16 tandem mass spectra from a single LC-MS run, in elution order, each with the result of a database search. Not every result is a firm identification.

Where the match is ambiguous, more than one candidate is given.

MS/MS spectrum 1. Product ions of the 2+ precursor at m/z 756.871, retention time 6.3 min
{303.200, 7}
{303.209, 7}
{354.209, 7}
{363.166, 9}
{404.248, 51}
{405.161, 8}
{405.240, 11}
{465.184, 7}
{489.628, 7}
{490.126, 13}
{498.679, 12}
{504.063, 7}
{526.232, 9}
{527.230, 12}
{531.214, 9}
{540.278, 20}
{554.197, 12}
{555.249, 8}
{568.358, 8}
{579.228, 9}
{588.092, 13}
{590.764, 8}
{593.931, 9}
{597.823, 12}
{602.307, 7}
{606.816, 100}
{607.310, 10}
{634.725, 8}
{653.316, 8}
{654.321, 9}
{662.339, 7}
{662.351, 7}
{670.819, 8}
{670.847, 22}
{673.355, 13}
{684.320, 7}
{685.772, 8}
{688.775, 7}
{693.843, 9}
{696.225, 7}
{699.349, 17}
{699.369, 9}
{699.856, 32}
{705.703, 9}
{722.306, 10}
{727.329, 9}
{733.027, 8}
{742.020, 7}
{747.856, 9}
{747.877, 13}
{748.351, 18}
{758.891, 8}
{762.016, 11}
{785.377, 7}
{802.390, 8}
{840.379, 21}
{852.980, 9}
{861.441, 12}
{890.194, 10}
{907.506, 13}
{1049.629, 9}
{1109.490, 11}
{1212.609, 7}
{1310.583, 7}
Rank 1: DGQPGAKGEPGDTGVK (prob. 0.99)
Chemical formula: C62H101N19O25
Order not shown by the fragments: P4-A6, P10-D12, G14-K16
Matched peaks: {"y3": 303.200, "y4": 404.248, "y7": 673.355, "y8": 802.390, "y13": 1212.609, "y13²⁺": 606.816, "y14²⁺": 670.847, "y15²⁺": 699.349, "b6": 526.232, "b7": 654.321, "b9": 840.379, "b12": 1109.490, "b12²⁺": 555.249, "y8-NH3": 785.377, "y14-NH3²⁺": 662.339, "prec-H2O²⁺": 747.856, "prec-NH3²⁺": 748.351, "internal PGAKGE": 540.278}

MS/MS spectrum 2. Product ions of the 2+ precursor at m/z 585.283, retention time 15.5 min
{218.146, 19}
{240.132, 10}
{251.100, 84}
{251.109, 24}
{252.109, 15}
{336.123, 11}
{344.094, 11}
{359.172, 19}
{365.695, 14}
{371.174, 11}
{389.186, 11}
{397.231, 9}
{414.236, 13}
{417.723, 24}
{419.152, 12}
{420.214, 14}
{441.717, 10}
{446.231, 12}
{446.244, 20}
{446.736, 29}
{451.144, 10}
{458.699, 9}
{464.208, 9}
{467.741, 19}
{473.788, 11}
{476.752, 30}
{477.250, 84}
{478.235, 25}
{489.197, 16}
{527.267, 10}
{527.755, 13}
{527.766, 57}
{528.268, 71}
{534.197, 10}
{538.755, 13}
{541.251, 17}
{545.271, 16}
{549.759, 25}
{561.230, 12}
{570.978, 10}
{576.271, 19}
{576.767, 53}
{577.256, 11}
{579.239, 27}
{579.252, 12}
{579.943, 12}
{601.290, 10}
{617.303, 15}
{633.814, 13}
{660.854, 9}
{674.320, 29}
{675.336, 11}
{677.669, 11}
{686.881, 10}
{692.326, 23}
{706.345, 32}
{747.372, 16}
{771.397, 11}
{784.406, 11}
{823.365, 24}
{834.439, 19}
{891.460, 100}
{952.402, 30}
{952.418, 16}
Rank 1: DYGKDLMEKA (prob. 0.99)
Chemical formula: C50H80N12O18S
Order not shown by the fragments: K9-A10
Matched peaks: {"y2": 218.146, "y4": 478.235, "y6": 706.345, "y7": 834.439, "y7²⁺": 417.723, "y8": 891.460, "y8²⁺": 446.231, "y9²⁺": 527.766, "b3": 336.123, "b4": 464.208, "b5": 579.239, "b6": 692.326, "b7": 823.365, "b8": 952.402, "b5-H2O": 561.230, "b6-H2O": 674.320, "a2": 251.100, "prec-H2O²⁺": 576.271, "prec-NH3²⁺": 576.767, "internal MEK-H2O": 371.174, "internal MEK": 389.186, "internal GKDL": 414.236, "y9²⁺ iso1": 528.268}

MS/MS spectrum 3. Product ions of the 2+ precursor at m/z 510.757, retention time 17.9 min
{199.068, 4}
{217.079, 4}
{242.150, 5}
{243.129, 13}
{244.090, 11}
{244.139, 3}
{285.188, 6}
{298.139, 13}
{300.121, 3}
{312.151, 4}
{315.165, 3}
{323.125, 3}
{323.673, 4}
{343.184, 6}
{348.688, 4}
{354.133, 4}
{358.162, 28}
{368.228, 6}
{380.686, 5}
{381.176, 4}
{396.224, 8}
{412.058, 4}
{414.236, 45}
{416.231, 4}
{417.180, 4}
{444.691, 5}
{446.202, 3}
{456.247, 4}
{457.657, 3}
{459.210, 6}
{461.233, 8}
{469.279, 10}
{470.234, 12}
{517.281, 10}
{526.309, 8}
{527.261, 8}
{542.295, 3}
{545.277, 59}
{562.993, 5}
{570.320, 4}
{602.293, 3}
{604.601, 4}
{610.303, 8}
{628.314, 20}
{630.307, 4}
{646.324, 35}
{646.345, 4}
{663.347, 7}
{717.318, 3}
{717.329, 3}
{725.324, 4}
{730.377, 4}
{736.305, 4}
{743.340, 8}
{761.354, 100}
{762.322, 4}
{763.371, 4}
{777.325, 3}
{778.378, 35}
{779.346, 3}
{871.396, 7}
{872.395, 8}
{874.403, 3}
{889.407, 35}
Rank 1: KGVEMTDQL (prob. 0.95)
Chemical formula: C42H73N11O16S
Order not shown by the fragments: K1-V3
Matched peaks: {"y6": 736.305, "b3": 285.188, "b4": 414.236, "b5": 545.277, "b6": 646.324, "b7": 761.354, "b7²⁺": 381.176, "b8": 889.407, "y2-H2O": 242.150, "y2-NH3": 243.129, "y3-NH3": 358.162, "y4-NH3": 459.210, "y8-H2O": 874.403, "b4-H2O": 396.224, "b5-H2O": 527.261, "b6-H2O": 628.314, "b7-H2O": 743.340, "b8-H2O": 871.396, "b8-NH3": 872.395, "a5": 517.281, "internal GVEM": 417.180}

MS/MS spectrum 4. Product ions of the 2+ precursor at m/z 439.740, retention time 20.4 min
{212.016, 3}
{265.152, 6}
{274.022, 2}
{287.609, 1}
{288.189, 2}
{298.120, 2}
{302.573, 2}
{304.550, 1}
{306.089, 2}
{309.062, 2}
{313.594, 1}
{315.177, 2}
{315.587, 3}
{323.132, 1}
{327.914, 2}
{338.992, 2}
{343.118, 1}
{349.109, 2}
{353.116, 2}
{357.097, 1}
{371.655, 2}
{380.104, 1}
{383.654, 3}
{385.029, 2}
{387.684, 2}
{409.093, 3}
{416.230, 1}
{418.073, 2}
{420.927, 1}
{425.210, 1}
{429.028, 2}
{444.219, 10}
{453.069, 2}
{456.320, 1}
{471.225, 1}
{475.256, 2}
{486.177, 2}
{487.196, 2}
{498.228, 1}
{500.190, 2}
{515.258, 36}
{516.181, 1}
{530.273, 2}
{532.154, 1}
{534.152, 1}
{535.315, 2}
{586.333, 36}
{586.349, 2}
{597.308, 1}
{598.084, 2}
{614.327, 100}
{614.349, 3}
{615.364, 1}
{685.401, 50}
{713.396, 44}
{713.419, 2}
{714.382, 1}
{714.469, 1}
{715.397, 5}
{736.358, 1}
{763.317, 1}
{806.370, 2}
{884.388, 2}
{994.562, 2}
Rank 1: RGTEAVVF (prob. 0.90)
Chemical formula: C39H63N11O12
Order not shown by the fragments: R1-T3
Matched peaks: {"y2": 265.152, "b3": 315.177, "b4": 444.219, "b5": 515.258, "b6": 614.327, "b7": 713.396, "b5-NH3": 498.228, "b6-NH3": 597.308, "a6": 586.333, "a7": 685.401}

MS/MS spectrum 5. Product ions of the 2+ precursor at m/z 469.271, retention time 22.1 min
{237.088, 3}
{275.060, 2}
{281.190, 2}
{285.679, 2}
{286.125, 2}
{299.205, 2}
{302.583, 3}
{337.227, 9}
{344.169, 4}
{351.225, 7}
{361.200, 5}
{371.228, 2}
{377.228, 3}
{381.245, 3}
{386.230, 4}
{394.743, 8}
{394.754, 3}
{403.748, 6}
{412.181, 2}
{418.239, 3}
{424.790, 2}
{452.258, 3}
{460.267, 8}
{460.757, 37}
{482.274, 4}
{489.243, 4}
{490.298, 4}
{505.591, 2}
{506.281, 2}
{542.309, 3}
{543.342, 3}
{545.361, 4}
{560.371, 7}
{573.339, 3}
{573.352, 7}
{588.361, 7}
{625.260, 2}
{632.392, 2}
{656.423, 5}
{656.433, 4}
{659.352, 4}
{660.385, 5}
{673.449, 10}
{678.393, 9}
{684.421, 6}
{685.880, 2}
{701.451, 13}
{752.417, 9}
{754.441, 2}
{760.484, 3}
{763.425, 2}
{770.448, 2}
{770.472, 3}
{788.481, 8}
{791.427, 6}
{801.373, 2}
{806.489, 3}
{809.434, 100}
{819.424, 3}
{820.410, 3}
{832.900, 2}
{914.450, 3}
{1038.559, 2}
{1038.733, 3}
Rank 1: KGFRVLSM (prob. 0.90)
Chemical formula: C42H72N12O10S
Order not shown by the fragments: F3-V5
Matched peaks: {"y2": 237.088, "y6": 752.417, "y7": 809.434, "b5": 588.361, "b6": 701.451, "b6²⁺": 351.225, "b7": 788.481, "b7²⁺": 394.743, "y7-H2O": 791.427, "b5-H2O²⁺": 285.679, "b6-NH3": 684.421, "b7-H2O": 770.472, "b7-NH3²⁺": 386.230, "a5": 560.371, "a6": 673.449, "a7": 760.484, "prec-H2O²⁺": 460.267, "prec-NH3²⁺": 460.757, "internal GFR": 361.200}

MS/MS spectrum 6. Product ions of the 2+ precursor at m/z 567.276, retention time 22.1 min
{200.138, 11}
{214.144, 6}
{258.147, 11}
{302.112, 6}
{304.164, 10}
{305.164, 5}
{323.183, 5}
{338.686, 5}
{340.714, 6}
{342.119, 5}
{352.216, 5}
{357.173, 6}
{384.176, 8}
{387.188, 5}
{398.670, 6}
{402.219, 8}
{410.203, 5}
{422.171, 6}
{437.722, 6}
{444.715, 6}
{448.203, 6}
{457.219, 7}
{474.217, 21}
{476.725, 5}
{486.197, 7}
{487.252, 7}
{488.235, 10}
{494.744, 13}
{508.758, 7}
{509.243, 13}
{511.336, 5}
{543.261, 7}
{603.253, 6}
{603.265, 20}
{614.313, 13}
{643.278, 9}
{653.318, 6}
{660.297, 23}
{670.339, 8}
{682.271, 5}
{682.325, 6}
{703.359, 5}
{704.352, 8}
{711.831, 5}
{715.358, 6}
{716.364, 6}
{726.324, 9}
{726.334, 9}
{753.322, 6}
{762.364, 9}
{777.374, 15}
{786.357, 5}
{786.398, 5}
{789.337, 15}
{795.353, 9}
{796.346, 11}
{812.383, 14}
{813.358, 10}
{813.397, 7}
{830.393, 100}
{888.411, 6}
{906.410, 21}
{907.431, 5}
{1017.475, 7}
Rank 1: NLEKETDWV (prob. 0.95)
Chemical formula: C50H76N12O18
Order not shown by the fragments: N1-L2, K4-E5, W8-V9
Matched peaks: {"y2": 304.164, "y6": 777.374, "y7": 906.410, "b3": 357.173, "b5": 614.313, "b6": 715.358, "b7": 830.393, "y7-H2O": 888.411, "b7-H2O": 812.383, "b7-NH3": 813.358, "a2": 200.138, "internal EKE": 387.188, "internal KETD": 474.217, "internal EKET": 488.235}

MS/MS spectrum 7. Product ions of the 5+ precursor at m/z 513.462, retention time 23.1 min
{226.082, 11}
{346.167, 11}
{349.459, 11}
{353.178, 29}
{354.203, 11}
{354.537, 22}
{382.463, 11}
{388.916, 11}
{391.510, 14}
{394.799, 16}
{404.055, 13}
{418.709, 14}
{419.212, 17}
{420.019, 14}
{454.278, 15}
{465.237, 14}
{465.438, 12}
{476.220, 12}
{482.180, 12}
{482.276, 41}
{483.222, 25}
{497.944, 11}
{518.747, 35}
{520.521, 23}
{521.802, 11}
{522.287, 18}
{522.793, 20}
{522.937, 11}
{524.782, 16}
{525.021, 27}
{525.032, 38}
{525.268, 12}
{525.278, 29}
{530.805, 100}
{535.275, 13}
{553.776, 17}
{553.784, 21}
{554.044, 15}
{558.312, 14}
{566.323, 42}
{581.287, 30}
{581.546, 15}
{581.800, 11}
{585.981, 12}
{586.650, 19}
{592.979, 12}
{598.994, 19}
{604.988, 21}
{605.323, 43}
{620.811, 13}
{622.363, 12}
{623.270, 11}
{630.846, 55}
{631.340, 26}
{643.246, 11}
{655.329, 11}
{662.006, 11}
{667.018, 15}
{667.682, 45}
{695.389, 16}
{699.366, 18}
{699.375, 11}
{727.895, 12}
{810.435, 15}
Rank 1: (pyro)-QLQDPWGHETKEAPGPVHLRER (prob. 0.90)
Chemical formula: C113H171N35O34
Order not shown by the fragments: Q1-Q3, H8-K11, G15-R22
Matched peaks: {"y8²⁺": 482.276, "y9²⁺": 530.805, "y9³⁺": 354.203, "y10²⁺": 566.323, "y11²⁺": 630.846, "y15³⁺": 585.981, "y16³⁺": 604.988, "y17³⁺": 667.018, "y18³⁺": 699.366, "b3": 353.178, "y9-H2O²⁺": 521.802, "y9-NH3²⁺": 522.287, "y9-NH3²⁺ iso1": 522.793, "y16³⁺ iso1": 605.323}

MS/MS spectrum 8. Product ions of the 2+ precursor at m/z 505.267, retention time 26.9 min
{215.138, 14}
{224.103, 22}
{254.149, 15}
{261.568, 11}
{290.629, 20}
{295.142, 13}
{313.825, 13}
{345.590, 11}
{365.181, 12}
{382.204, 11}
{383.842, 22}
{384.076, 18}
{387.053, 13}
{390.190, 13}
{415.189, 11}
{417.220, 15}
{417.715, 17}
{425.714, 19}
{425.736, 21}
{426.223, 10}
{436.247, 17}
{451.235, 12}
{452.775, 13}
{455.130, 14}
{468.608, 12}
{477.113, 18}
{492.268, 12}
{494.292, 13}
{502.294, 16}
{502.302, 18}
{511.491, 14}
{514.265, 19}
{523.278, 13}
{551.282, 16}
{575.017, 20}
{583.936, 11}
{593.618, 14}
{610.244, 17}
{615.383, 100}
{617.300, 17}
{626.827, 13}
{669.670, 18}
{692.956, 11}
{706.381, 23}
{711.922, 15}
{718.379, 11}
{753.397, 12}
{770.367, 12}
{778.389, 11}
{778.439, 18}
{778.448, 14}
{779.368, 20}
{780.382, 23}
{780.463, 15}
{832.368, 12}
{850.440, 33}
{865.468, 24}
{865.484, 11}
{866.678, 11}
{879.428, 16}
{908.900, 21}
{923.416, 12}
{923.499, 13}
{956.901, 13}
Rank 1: SGSYLRDVL (prob. 0.95)
Chemical formula: C44H72N12O15
Order not shown by the fragments: S1-G2, R6-D7, V8-L9
Matched peaks: {"y4": 502.302, "y5": 615.383, "y6": 778.448, "y7": 865.484, "b7": 779.368, "b7²⁺": 390.190}

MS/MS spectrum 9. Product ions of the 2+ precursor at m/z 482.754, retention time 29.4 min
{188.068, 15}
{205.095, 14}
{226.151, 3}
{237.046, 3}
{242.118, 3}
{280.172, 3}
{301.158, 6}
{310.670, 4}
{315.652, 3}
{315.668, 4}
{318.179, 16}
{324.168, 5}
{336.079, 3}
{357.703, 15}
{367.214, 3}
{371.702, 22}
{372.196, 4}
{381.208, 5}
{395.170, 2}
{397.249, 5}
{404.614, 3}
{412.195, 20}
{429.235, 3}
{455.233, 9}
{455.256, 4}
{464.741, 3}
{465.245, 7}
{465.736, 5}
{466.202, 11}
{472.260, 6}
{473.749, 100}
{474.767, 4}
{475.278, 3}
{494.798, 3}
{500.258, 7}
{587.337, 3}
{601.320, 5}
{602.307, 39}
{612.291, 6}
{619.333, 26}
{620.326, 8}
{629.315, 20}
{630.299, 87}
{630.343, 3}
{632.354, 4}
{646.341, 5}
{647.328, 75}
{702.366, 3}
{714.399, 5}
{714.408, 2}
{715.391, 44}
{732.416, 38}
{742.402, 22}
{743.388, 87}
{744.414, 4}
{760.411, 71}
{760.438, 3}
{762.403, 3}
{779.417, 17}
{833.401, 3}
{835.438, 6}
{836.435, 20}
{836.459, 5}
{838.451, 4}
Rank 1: QGSRAFLW (prob. 0.85)
Chemical formula: C45H65N13O11
Order not shown by the fragments: S3-A5
Matched peaks: {"y1": 205.095, "y2": 318.179, "y3": 465.245, "y6": 779.417, "y7": 836.435, "b5": 500.258, "b6": 647.328, "b6²⁺": 324.168, "b7": 760.411, "y6-NH3": 762.403, "y6-H2O²⁺": 381.208, "b4-NH3": 412.195, "b5-NH3²⁺": 242.118, "b6-H2O": 629.315, "b6-NH3": 630.299, "b6-NH3²⁺": 315.652, "b7-H2O": 742.402, "b7-NH3": 743.388, "b7-H2O²⁺": 371.702, "b7-NH3²⁺": 372.196, "a5": 472.260, "a6": 619.333, "a7": 732.416, "prec-H2O²⁺": 473.749}

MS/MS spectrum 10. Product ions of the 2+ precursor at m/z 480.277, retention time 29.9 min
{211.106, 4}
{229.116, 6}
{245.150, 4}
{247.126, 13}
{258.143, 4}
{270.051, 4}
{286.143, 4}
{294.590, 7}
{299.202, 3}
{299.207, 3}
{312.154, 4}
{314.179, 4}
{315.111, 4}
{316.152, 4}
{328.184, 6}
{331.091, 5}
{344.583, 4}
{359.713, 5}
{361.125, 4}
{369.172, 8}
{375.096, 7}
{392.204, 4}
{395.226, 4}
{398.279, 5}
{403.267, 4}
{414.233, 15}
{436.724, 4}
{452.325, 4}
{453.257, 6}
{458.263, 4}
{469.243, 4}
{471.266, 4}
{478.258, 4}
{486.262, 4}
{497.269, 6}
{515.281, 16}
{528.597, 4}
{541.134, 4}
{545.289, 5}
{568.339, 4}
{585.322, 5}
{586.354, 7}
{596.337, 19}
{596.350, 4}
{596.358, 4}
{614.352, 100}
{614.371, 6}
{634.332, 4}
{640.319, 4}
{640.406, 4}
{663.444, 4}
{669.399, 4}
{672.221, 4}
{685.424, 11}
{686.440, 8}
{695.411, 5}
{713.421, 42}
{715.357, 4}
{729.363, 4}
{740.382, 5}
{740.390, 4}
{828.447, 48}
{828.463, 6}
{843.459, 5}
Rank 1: KGLDTVVDL (prob. 0.95)
Chemical formula: C42H74N10O15
Order not shown by the fragments: K1-L3
Matched peaks: {"y2": 247.126, "b3": 299.207, "b4": 414.233, "b5": 515.281, "b5²⁺": 258.143, "b6": 614.352, "b7": 713.421, "b8": 828.447, "y2-H2O": 229.116, "y3-H2O": 328.184, "b5-H2O": 497.269, "b6-H2O": 596.337, "b7-H2O": 695.411, "a6": 586.354, "a7": 685.424, "prec-H2O²⁺": 471.266, "internal DTV": 316.152}

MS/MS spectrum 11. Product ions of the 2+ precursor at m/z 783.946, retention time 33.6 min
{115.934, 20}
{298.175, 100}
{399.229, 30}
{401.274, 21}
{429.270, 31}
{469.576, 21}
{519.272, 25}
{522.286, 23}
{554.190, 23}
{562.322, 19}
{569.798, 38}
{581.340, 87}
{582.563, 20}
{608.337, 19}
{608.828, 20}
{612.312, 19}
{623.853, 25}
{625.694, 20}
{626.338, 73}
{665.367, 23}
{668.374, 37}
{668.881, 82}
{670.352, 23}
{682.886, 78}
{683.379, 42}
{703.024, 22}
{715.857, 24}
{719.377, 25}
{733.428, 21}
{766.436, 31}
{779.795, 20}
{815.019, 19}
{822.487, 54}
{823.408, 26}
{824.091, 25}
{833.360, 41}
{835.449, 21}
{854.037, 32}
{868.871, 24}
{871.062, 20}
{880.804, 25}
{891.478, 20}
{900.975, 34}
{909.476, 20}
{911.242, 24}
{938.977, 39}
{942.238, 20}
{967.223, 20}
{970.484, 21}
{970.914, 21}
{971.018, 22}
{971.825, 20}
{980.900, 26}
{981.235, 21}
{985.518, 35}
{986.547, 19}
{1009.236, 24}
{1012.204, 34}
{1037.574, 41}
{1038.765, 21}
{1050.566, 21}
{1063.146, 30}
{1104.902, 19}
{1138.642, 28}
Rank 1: ITTLTSQQIHQILA (prob. 0.90)
Chemical formula: C69H119N19O22
Order not shown by the fragments: I1-L4, S6-Q7, Q8-I9, H10-Q11, L13-A14
Matched peaks: {"y5": 581.340, "y7": 822.487, "y9": 1037.574, "y10": 1138.642, "b4": 429.270, "b9": 986.547, "b11²⁺": 626.338, "b12²⁺": 682.886, "y12-NH3²⁺": 668.374, "b3-H2O": 298.175, "a4": 401.274}

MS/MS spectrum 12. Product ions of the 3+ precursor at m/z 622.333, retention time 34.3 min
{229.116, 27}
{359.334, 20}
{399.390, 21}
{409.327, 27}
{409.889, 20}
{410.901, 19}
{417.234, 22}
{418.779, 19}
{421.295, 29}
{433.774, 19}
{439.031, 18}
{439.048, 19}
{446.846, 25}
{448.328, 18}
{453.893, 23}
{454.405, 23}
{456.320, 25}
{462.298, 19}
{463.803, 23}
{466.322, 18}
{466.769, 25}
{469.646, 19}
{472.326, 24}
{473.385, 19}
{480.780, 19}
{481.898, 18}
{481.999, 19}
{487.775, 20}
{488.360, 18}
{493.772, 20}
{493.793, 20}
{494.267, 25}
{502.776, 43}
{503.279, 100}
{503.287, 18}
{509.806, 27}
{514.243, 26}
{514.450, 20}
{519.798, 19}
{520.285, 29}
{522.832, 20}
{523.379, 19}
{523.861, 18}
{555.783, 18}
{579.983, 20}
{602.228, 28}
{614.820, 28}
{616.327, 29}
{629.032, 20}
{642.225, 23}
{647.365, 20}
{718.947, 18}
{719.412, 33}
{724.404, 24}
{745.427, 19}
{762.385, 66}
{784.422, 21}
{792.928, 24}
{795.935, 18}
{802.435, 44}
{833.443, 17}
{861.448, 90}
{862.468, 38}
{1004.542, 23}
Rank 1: HGPEILDVPSTVQKTPF (prob. 0.60)
Matched peaks: {"y6": 719.412, "y9": 1004.542, "y9²⁺": 502.776, "b7": 762.385, "b8": 861.448, "y9-H2O²⁺": 493.772, "y9-NH3²⁺": 494.267, "b15-H2O²⁺": 792.928, "prec-H2O³⁺": 616.327}

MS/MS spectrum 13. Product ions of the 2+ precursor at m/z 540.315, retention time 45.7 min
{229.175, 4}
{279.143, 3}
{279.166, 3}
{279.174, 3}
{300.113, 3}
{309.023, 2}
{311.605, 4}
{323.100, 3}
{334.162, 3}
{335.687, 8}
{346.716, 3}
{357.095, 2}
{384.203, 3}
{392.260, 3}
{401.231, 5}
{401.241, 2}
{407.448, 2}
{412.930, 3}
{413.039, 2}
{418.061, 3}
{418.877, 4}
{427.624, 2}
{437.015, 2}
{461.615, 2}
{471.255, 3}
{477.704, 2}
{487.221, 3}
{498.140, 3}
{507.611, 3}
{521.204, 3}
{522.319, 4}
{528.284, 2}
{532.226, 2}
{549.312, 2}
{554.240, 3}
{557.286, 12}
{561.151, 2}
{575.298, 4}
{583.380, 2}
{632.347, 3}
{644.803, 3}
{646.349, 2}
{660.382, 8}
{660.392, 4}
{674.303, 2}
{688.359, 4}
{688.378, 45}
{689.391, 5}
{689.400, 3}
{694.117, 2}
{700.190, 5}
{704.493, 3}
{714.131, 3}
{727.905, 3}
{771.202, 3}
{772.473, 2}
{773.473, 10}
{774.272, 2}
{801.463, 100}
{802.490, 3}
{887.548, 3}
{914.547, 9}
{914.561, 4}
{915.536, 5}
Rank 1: RGYPTLLLF (prob. 0.85)
Chemical formula: C53H82N12O12
Order not shown by the fragments: R1-T5
Matched peaks: {"y2": 279.174, "y3": 392.260, "b5": 575.298, "b6": 688.378, "b7": 801.463, "b7²⁺": 401.231, "b8": 914.547, "b5-H2O": 557.286, "b5-H2O²⁺": 279.143, "b6-H2O²⁺": 335.687, "a6": 660.382, "a7": 773.473}

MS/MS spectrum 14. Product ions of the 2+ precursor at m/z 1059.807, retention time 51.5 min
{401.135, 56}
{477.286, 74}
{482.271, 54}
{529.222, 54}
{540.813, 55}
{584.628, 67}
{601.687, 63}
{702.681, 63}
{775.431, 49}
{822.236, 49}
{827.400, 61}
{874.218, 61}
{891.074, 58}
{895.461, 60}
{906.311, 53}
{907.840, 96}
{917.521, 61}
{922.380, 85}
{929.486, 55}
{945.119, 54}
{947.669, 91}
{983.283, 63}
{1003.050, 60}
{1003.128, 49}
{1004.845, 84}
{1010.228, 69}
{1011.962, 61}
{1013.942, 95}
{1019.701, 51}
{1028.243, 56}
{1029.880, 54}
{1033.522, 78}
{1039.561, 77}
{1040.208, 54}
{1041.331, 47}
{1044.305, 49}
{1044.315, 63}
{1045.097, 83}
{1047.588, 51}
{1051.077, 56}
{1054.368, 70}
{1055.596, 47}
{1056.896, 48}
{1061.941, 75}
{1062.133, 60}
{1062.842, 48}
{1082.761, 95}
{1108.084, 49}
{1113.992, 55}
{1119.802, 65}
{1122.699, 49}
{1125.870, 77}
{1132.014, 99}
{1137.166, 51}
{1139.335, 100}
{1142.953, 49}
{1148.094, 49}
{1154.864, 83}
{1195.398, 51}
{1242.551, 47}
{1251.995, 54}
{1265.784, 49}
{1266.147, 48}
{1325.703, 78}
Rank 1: not identified

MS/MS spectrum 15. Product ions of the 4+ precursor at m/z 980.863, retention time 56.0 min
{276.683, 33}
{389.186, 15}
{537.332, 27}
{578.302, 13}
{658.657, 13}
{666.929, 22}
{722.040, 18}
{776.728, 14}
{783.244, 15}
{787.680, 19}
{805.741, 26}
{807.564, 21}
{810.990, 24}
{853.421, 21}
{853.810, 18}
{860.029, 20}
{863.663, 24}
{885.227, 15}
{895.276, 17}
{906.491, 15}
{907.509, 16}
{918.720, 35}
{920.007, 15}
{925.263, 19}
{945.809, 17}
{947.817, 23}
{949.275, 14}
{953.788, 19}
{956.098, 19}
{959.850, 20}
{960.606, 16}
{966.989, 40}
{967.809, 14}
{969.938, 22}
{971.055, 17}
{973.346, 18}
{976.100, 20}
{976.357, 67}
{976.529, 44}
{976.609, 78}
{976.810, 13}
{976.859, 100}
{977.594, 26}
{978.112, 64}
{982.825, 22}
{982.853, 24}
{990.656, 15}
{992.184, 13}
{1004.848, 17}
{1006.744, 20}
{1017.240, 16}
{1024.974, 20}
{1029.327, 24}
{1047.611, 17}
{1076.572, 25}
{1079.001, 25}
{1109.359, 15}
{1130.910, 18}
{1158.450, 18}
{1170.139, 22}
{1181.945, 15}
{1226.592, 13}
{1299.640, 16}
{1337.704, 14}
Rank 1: unassigned

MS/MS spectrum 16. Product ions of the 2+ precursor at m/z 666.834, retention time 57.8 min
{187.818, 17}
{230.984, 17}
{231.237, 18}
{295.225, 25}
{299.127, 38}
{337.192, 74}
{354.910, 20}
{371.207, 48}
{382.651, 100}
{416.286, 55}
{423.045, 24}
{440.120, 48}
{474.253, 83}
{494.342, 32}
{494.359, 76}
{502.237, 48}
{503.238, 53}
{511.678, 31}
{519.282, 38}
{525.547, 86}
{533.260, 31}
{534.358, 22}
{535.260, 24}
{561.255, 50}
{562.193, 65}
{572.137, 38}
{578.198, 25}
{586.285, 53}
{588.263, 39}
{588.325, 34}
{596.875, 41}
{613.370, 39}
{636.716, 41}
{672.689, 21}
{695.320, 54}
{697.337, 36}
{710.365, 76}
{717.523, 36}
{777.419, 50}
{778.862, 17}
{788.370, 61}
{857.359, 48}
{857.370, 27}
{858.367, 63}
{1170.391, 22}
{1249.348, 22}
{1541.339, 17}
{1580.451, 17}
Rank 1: unidentified

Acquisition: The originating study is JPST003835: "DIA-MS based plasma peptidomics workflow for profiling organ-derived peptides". In terms of species, the sample is from Mus musculus. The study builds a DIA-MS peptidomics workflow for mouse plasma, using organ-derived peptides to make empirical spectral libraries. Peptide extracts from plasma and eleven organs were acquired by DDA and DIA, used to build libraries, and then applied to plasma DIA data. Protease treatment was omitted before the peptides were measured. The peptides were measured on timsTOF HT.